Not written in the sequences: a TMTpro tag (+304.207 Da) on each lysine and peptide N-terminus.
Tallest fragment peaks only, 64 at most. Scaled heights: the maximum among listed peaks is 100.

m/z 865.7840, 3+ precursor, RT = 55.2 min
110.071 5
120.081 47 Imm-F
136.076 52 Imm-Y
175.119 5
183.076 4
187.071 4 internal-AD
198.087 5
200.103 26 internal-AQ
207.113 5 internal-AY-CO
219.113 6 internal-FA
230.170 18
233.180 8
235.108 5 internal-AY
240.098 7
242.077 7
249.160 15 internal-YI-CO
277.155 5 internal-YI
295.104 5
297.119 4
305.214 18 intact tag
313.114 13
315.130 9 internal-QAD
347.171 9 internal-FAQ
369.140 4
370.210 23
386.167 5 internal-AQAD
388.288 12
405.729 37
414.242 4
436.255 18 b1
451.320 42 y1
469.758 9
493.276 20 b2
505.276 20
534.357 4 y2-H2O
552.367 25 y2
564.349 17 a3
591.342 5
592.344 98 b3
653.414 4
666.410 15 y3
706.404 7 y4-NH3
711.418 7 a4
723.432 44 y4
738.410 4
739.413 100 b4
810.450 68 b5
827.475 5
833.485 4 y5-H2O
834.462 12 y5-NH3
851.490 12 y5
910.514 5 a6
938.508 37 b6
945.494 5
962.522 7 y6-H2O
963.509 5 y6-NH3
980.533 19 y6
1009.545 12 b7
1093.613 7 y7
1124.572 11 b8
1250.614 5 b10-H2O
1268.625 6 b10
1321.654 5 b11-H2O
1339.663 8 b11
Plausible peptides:
* MGVFAQADGSAYIEQGNTK, probability 99%
Modifications: only the fixed ones
Elemental formula: C101[13C]14H181N25[15N]4O36S
Precursor mass error: +0.2 ppm
Explained intensity: 79%
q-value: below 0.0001
Protein's organism: Homo sapiens
Neutral mass: 2594.330 Da
Residues whose order the peaks leave open: G9-S10

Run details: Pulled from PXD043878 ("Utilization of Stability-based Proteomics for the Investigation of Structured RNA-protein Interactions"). Sampled organism(s): Homo sapiens. The sample: strain: LNCaP; material: nuclear lysate. The peptides come from proteins digested with trypsin. MS/MS on Orbitrap Exploris 480, fragmentation by HCD.